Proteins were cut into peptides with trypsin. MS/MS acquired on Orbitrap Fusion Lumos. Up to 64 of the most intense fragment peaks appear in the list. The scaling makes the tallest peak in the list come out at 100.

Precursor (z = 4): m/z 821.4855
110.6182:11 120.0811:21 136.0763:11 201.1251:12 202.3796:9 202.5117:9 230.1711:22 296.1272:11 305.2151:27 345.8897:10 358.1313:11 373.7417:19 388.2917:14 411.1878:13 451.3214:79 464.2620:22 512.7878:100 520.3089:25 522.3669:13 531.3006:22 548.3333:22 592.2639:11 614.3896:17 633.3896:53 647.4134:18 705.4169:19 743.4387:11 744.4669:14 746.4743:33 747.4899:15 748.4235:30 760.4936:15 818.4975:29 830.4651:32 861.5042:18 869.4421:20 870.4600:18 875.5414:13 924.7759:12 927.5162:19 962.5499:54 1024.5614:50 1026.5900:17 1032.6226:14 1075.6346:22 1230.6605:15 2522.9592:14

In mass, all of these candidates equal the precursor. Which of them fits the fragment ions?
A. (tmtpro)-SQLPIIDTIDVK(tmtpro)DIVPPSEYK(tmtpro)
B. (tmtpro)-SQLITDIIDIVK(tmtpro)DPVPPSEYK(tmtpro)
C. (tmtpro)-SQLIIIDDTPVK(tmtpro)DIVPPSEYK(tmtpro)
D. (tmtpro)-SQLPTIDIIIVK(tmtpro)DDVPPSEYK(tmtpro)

Answer: B
b and y ions matched to peaks: 10 for A, 13 for B, 11 for C and 10 for D.

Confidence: secure, 99%
Ion assignments: 136.0763 [imm. Y], 305.2151 [cleaved tag], 411.1878 [internal-PPSE], 451.3214 [y1], 464.2620 [y5²⁺], 512.7878 [y6²⁺], 520.3089 [b2], 614.3896 [y2], 633.3896 [b3], 743.4387 [y3], 746.4743 [b4], 760.4936 [internal-DIVK(tmtpro)], 830.4651 [y4], 927.5162 [y5], 962.5499 [b6], 1024.5614 [y6], 1075.6346 [b7]